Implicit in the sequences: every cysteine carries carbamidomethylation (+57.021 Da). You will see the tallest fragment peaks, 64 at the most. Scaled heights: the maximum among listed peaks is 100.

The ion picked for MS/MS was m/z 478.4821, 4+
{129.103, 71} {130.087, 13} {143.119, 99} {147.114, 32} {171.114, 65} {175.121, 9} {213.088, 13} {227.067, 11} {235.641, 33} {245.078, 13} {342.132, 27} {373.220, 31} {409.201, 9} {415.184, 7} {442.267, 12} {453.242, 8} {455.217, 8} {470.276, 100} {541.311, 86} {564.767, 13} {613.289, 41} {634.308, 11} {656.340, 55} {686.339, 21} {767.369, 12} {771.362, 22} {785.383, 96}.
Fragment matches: 129.103 y1-H2O, 130.087 y1-NH3, 147.114 y1, 409.201 y10+++, 442.267 b4, 564.767 y9++, 613.289 y10++, 634.308 y5, 686.339 b6, 771.362 y6
Potential peptides:
#1 KLAEEDPDEIHDDEKK (probable)
Modified residues: none | Formula: C80H127N21O33 | Calculated mass: 1909.8905 Da | Precursor error: +4.6 ppm | Matched intensity: 27% | Backbone bonds with an ion: 6 of 15 | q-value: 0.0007 | Neutral mass: 1909.899 Da

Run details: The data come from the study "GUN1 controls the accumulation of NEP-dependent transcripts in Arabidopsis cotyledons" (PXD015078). Sample from Arabidopsis thaliana. Experimental condition: strain: Col-0; genotype: wild type; material: seedlings (cotyledons); treatment: lincomycin; time: 6 days after sowing; extract: soluble protein fraction. Proteolysis was carried out with trypsin. MS instrument: Q Exactive.